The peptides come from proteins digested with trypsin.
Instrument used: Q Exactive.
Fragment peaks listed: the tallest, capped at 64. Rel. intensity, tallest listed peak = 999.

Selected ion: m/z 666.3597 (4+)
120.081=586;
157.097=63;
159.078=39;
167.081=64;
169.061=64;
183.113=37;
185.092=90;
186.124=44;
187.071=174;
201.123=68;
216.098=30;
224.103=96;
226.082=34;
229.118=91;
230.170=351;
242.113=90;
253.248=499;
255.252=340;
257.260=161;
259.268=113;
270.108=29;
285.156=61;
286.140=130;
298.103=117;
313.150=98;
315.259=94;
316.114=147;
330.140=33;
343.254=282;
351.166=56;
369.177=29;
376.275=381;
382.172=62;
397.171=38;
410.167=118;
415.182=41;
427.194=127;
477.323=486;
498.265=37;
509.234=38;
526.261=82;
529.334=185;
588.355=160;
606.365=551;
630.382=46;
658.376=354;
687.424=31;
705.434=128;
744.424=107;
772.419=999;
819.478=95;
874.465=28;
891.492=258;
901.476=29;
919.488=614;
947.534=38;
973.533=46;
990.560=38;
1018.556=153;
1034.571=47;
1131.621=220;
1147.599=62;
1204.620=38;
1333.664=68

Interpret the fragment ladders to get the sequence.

The uncharged mass of the precursor at m/z 666.3597 (4+) is 2661.410 Da.

y series (read from the C-terminus; start 19.018, water plus a proton):
y1 376.275: +357.257 = K(+229.16)
y2 477.323: +101.048 = T
y3 606.365: +129.042 = E
y4 705.434: +99.069 = V
y5 819.478: +114.044 = N
y ion 947.534: +128.056 = a gap that may be Q, or A + G (this step gives no order)
y ion 1034.571: +87.037 = S
y ion 1131.621: +97.050 = P
Mass difference, last y ion to MH+: 1530.80 = an open gap

b series | from N-terminus | start H+ (1.007):
b1 343.254: +342.247 = L/I with the terminal +229.16
b2 529.334: +186.080 = W
b3 658.376: +129.042 = E
b4 772.419: +114.043 = N
b5 919.488: +147.069 = F
b6 1018.556: +99.068 = V
b7 1147.599: +129.043 = E
b8 1204.620: +57.021 = G
b9 1333.664: +129.044 = E

The complement of y 1131.621 lies 198.14 from b 1333.664: tentatively V + V

So far the sequence reads (+229.16)-LWENFVEGE{198.14}PS{128.056}NVETK(+229.16), with masses in place of the unread parts. L = Leu or Ile.

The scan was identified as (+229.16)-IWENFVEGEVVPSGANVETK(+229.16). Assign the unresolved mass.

198.14: VV, 198.137 by calculation
128.056: GA, 128.059 by calculation
Total: 2661.406 Da calculated, 2661.410 Da from the precursor.

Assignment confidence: confident
Fragment annotation: 120.081 (imm F), 157.097 (internal PS-CO), 159.078 (internal EG-CO), 167.081 (internal PS-H2O), 169.061 (internal EG-H2O), 185.092 (internal PS), 187.071 (internal EG), 201.123 (internal VE-CO), 216.098 (internal SGA), 224.103 (internal PSG-H2O), 229.118 (internal VE), 230.170 (cleaved tag), 242.113 (internal PSG), 285.156 (internal ANV), 286.140 (internal VEG), 298.103 (internal EGE-H2O), 313.150 (internal PSGA), 315.259 (a1), 316.114 (internal EGE), 330.140 (internal SGAN), 343.254 (b1), 376.275 (y1), 415.182 (internal VEGE), 427.194 (internal PSGAN), 477.323 (y2), 526.261 (internal PSGANV), 529.334 (b2), 588.355 (y3-H2O), 606.365 (y3), 630.382 (a3), 658.376 (b3), 687.424 (y4-H2O), 705.434 (y4), 744.424 (a4), 772.419 (b4), 819.478 (y5), 891.492 (a5), 901.476 (b5-H2O), 919.488 (b5), 947.534 (y7), 990.560 (a6), 1018.556 (b6), 1034.571 (y8), 1131.621 (y9), 1147.599 (b7), 1204.620 (b8), 1333.664 (b9)